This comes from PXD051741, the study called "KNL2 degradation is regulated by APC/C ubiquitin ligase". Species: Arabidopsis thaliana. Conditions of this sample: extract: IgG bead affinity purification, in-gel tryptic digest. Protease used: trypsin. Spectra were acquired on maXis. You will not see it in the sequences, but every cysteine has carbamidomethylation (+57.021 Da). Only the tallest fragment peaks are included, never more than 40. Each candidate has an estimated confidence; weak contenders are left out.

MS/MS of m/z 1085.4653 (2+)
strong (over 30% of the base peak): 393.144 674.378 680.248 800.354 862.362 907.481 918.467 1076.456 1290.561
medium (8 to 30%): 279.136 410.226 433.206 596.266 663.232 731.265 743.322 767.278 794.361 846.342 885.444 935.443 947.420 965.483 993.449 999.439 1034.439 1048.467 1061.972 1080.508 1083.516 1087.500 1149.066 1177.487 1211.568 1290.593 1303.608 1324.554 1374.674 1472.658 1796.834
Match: NYDADTSILDDFGFYEER
Reliability: 99%
Modified residues: none; Elemental formula: C96H132N22O36; Precursor mass error: -0.7 ppm; Intensity explained: 45%; Bonds covered: 10 of 17; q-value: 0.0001
Fragment annotation:
393.144,b3
433.206,y3
596.266,y4
663.232,b6-NH3
680.248,b6
743.322,y5
767.278,b7
800.354,y6
862.362,b8-H2O
947.420,y7
993.449,b9
1076.456,p-H2O++
1177.487,y9
1290.561,y10
1472.658,y12-H2O